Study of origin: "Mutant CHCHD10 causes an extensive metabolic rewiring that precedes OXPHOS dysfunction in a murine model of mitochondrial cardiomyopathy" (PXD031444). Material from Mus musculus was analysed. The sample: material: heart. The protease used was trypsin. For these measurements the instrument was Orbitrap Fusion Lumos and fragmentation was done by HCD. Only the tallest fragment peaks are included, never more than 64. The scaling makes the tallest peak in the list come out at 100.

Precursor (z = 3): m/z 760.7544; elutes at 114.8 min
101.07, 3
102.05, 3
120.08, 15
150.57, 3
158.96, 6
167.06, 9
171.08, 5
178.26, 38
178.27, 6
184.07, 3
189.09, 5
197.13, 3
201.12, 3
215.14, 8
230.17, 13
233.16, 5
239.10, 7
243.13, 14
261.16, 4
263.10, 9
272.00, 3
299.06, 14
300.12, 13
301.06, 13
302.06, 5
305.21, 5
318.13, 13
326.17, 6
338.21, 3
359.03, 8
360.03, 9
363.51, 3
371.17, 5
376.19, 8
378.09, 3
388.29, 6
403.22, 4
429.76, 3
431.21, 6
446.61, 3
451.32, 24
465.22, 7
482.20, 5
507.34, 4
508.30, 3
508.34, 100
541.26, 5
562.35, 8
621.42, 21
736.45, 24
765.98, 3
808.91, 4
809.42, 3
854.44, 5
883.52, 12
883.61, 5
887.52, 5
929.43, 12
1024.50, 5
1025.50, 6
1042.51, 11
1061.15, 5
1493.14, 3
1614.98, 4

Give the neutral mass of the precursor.
The neutral mass is 2279.241 Da, from (m/z − 1.00728) × 3.

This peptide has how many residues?
The peptide has 18 residues.

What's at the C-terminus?
K, lysine.

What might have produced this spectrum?
TSEIQGANQLLELFDLGK(+304.21)
Match probability: 0.99

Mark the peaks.
m/z 451.32: y1
m/z 508.34: y2
m/z 621.42: y3
m/z 736.45: y4
m/z 883.52: y5
m/z 189.09: b2
m/z 318.13: b3
m/z 431.21: b4
m/z 929.43: b9
m/z 1042.51: b10
m/z 171.08: b2-H2O
m/z 300.12: b3-H2O
m/z 541.26: b5-H2O
m/z 1024.50: b10-H2O
m/z 1025.50: b10-NH3
m/z 403.22: a4
m/z 215.14: internal-EI-CO
m/z 233.16: internal-LF-CO
m/z 243.13: internal-EI
m/z 261.16: internal-LF
m/z 263.10: internal-FD
m/z 371.17: internal-QGAN
m/z 376.19: internal-LFD
m/z 101.07: immonium Q
m/z 102.05: immonium E
m/z 120.08: immonium F
m/z 305.21: cleaved tag

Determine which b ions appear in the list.
b2, b3, b4, b9 and b10.

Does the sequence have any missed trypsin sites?
There are none.

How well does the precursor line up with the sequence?
A theoretical m/z of 760.7517 puts the error at +3.5 ppm.